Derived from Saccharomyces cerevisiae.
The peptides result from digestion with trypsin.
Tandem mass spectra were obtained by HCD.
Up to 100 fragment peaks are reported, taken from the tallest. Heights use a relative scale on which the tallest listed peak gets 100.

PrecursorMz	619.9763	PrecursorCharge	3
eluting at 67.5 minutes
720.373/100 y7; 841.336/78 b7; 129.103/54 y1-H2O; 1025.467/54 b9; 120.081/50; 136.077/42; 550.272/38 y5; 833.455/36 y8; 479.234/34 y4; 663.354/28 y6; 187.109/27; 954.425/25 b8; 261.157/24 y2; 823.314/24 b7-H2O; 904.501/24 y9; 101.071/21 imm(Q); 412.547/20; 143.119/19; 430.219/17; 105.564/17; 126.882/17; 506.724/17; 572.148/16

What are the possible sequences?
* DMHPMTQLAIGLASMNK | 0.99

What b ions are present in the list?
b7, b8 and b9.